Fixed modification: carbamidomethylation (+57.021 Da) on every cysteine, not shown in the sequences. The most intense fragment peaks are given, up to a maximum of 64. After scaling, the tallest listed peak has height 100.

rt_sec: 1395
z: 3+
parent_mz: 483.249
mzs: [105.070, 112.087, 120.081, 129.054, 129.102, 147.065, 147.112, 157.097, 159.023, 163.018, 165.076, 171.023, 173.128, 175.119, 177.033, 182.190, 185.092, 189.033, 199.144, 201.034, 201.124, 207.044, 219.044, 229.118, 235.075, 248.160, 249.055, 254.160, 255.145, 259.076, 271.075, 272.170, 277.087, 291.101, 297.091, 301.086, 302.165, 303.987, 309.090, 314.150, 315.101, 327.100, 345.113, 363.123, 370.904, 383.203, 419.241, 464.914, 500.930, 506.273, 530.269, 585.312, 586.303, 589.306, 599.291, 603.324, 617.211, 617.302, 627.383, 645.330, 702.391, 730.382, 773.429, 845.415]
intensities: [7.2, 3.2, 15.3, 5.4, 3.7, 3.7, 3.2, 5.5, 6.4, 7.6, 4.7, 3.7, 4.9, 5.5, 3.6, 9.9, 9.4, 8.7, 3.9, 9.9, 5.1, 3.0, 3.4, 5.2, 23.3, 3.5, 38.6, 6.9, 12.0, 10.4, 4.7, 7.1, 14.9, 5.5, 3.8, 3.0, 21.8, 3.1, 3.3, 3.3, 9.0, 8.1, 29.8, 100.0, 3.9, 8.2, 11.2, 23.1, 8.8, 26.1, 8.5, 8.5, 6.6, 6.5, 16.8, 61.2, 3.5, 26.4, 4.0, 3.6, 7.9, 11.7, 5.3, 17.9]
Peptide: RPEFSLDPSFPR (very strong)
Elemental formula: C66H98N18O19; Backbone bonds with an ion: 10 of 11; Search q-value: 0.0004
Fragment ions: 175.119 y1; 272.170 y2; 419.241 y3; 506.273 y4; 603.324 y5; 302.165 y5^2; 254.160 b2; 383.203 b3; 530.269 b4; 617.302 b5; 730.382 b6; 845.415 b7; 255.145 y2-17; 585.312 y5-18; 586.303 y5-17; 599.291 b5-18; 589.306 a5; 702.391 a6; 112.087 imm R-17; 120.081 imm F

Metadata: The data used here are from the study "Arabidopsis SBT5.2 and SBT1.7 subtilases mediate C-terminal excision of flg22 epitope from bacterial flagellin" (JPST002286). Experimental condition: organism: Arabidopsis thaliana; strain: Columbia; material: native 2D gel piece of submerged culture medium; genotype: wild type; medium: B5 liquid medium with 1% sucrose; extract: in-gel Lys-C/trypsin digest. Enzyme used for proteolysis: trypsin. Fragmentation was carried out by HCD, with Q Exactive as the instrument.